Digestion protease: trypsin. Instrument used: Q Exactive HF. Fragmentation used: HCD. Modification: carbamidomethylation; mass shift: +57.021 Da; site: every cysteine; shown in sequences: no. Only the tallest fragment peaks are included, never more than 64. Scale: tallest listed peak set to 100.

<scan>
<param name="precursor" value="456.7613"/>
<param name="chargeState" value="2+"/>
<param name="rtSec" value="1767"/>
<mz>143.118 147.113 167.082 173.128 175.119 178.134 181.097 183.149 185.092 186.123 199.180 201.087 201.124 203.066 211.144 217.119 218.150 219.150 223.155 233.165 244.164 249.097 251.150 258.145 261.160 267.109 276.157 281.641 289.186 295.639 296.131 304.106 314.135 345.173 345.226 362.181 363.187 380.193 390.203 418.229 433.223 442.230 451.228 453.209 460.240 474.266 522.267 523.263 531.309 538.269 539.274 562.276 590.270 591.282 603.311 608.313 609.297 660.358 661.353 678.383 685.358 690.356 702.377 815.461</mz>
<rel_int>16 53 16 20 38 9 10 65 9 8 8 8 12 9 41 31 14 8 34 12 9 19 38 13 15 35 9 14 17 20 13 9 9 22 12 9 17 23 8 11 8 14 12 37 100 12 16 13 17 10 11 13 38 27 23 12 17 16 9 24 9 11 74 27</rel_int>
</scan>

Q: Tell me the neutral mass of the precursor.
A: 911.508 Da, obtained as 2 × (m/z − 1.00728).

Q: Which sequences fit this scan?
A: PLVEEGLR
Reliability: confident, 99%

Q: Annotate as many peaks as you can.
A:
mz,ion
175.119,y1
345.226,y3
474.266,y4
603.311,y5
702.377,y6
815.461,y7
211.144,b2
183.149,a2

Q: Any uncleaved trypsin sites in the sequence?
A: No, none.

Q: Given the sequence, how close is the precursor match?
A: The computed m/z is 456.7611; the error is therefore +0.5 ppm.